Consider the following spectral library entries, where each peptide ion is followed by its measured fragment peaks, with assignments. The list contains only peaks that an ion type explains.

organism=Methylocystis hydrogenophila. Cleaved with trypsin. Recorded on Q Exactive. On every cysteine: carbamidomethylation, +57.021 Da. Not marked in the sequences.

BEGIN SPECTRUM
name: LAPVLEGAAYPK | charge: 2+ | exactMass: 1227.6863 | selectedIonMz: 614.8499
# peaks
86.097: I = 45 "imm(L/I)"
129.102: I = 14 "y(1)-H2O"
130.086: I = 4 "y(1)-NH3"
136.076: I = 12 "imm(Y)"
147.113: I = 10 "y(1)"
157.134: I = 32 "a(2)"
169.098: I = 4 "internal AP"
169.133: I = 100 "internal PV-CO"
185.128: I = 20 "b(2)"
197.128: I = 71 "internal PV"
226.155: I = 7 "y(2)-H2O"
244.165: I = 44 "y(2)"
268.165: I = 6 "internal APV"
282.180: I = 5 "b(3)"
310.212: I = 17 "internal PVL"
353.256: I = 5 "a(4)"
381.250: I = 6 "b(4)"
407.228: I = 9 "y(3)"
439.257: I = 8 "internal PVLE"
478.266: I = 4 "y(4)"
522.790: I = 80 "y(10)²⁺"
549.301: I = 4 "y(5)"
558.306: I = 4 "y(11)²⁺"
606.327: I = 26 "y(6)"
735.366: I = 37 "y(7)"
848.451: I = 98 "y(8)"
947.519: I = 24 "y(9)"
1044.576: I = 25 "y(10)"
END SPECTRUM
Certainty: 0.99

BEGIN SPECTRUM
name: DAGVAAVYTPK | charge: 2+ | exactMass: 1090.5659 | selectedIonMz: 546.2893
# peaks
84.081: I = 14 "imm(K-NH3)"
88.040: I = 6 "a(1)"
101.071: I = 10 "internal AG-CO"
129.066: I = 5 "internal AG"
129.102: I = 50 "y(1)-H2O"
130.086: I = 7 "y(1)-NH3"
136.076: I = 25 "imm(Y)"
143.118: I = 13 "internal VA-CO"
147.113: I = 18 "y(1)"
157.097: I = 10 "internal GV"
159.077: I = 52 "a(2)"
171.113: I = 11 "internal VA"
187.071: I = 55 "b(2)"
226.155: I = 9 "y(2)-H2O"
228.134: I = 10 "internal AGV"
242.150: I = 19 "internal VAA"
244.093: I = 100 "b(3)"
244.165: I = 50 "y(2)"
299.171: I = 10 "internal AGVA"
315.166: I = 26 "a(4)"
343.161: I = 15 "b(4)"
345.214: I = 17 "y(3)"
414.199: I = 4 "b(5)"
490.270: I = 6 "y(4)-H2O"
508.276: I = 13 "y(4)"
607.349: I = 11 "y(5)"
678.383: I = 29 "y(6)"
731.404: I = 5 "y(7)-H2O"
749.419: I = 89 "y(7)"
905.509: I = 21 "y(9)"
END SPECTRUM
Certainty: 0.99

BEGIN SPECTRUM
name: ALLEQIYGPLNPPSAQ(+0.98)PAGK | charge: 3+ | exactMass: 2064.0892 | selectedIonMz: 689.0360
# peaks
157.134: I = 19 "a(2)"
185.128: I = 18 "b(2)"
204.134: I = 7 "y(2)"
298.211: I = 10 "b(3)"
325.189: I = 14 "internal PLN"
353.181: I = 6 "internal PPSA"
371.191: I = 14 "internal LEQ"
372.225: I = 34 "y(4)"
378.698: I = 19 "y(8)²⁺"
382.207: I = 10 "internal GPLN"
427.224: I = 96 "y(9)²⁺"
482.224: I = 18 "internal PPSAQ(+0.98)"
555.315: I = 16 "b(5)"
572.309: I = 5 "y(6)"
659.332: I = 13 "y(7)"
668.397: I = 18 "b(6)"
756.389: I = 49 "y(8)"
853.441: I = 100 "y(9)"
888.485: I = 16 "b(8)"
967.482: I = 11 "y(10)"
END SPECTRUM
Certainty: 0.95

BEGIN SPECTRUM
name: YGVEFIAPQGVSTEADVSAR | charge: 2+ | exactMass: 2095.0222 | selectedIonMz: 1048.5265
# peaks
175.120: I = 6 "y(1)"
221.092: I = 6 "b(2)"
229.118: I = 12 "internal VE"
246.156: I = 3 "y(2)"
277.119: I = 5 "internal EF"
286.140: I = 4 "internal GVE"
320.161: I = 4 "b(3)"
333.188: I = 4 "y(3)"
390.203: I = 4 "internal EFI"
431.195: I = 12 "b(4)-H2O"
432.257: I = 9 "y(4)"
433.205: I = 5 "internal GVEF"
449.204: I = 7 "b(4)"
596.269: I = 9 "b(5)"
618.324: I = 5 "y(6)"
658.826: I = 9 "y(13)²⁺"
694.344: I = 4 "y(14)²⁺"
709.356: I = 6 "b(6)"
752.400: I = 4 "a(7)"
780.389: I = 6 "b(7)"
935.443: I = 12 "y(9)"
1034.512: I = 4 "y(10)"
1091.530: I = 8 "y(11)"
1219.593: I = 3 "y(12)"
1298.625: I = 3 "y(13)-H2O"
1316.646: I = 100 "y(13)"
1387.682: I = 47 "y(14)"
1500.772: I = 14 "y(15)"
1647.839: I = 6 "y(16)"
END SPECTRUM
Certainty: 0.90